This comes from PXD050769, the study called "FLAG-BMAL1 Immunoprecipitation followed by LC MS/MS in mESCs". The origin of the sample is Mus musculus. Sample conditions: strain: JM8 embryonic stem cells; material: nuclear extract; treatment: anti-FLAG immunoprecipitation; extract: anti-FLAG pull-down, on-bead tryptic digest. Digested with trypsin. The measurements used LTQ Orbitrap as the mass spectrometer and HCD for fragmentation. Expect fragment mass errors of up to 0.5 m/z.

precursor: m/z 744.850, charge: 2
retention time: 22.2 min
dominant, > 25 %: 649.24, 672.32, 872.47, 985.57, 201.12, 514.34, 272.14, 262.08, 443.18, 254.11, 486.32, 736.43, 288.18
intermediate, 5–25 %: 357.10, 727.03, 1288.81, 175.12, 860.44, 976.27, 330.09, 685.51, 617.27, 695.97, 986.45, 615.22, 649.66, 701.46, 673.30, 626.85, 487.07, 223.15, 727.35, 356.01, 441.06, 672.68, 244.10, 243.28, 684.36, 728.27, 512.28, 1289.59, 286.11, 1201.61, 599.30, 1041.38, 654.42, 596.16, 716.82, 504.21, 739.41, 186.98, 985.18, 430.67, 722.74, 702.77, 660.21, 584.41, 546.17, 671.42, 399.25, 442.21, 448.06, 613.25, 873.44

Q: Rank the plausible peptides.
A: AESSELEAGTAGNPR (secure, 99%)

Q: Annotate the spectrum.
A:
175.12,y(1)+
201.12,b(2)+
254.11,y(2)-H2O+
272.14,y(2)+
288.18,b(3)+
357.10,b(4)-H2O+
443.18,y(4)+
486.32,b(5)-H2O+
504.21,b(5)+
514.34,y(5)+
599.30,b(6)-H2O+
615.22,y(6)+
617.27,b(6)+
672.32,y(7)+
872.47,y(9)+
873.44,y(9)+ isotope
985.57,y(10)+
986.45,y(10)+ isotope
1201.61,y(12)+

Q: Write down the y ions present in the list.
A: y1, y2, y4, y5, y6, y7, y9, y10 and y12.

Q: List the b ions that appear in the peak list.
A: b2, b3, b5 and b6.

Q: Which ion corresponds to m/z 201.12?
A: m/z 201.12 is due to b(2)+, that is, the first 2 residues (AE), charge 1+.